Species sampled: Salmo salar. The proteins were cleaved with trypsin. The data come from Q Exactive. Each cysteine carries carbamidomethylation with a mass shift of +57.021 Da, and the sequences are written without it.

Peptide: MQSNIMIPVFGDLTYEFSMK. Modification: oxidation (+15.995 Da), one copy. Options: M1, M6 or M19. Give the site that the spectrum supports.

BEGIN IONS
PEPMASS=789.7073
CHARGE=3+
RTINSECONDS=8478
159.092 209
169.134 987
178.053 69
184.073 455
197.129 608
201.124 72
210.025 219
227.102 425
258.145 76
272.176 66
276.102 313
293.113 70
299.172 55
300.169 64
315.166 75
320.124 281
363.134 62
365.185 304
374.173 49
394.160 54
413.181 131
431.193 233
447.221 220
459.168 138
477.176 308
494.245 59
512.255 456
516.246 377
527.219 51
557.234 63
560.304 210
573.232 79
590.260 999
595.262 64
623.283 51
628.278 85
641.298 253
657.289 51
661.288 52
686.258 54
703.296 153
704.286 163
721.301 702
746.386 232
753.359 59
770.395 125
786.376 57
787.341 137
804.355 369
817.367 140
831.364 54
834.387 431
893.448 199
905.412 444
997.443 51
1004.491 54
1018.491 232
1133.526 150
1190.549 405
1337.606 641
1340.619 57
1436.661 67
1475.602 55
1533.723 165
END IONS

b(2) at 276.102, b(4) at 477.176 and b(5) at 590.260: consistent with M1, not with M6. Evidence: b(5) at 590.260, b(6) at 721.301 and y(11) at 1337.606. Fits M1. Does not fit M19. site: M1 | peptide: M[+15.9949]QSNIMIPVFGDLTYEFSMK.

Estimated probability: 0.99
Peaks accounted for:
- 169.13: int. PV-28
- 197.13: int. PV
- 276.10: b(2)
- 293.11: int. YE
- 315.17: int. SNI
- 320.12: int. FGD
- 363.13: b(3)
- 365.19: y(3)
- 394.16: int. TYE
- 413.18: b(4)-64
- 459.17: b(4)-18
- 477.18: b(4)
- 494.25: y(4)-18
- 512.26: y(4)
- 516.25: int. PVFGD
- 573.23: b(5)-17
- 590.26: b(5)
- 623.28: y(5)-18
- 641.30: y(5)
- 703.30: b(6)-18
- 721.30: b(6)
- 787.34: y(6)-17
- 804.36: y(6)
- 817.37: b(7)-17
- 834.39: b(7)
- 905.41: y(7)
- 1018.49: y(8)
- 1133.53: y(9)
- 1190.55: y(10)
- 1337.61: y(11)
- 1436.66: y(12)
- 1533.72: y(13)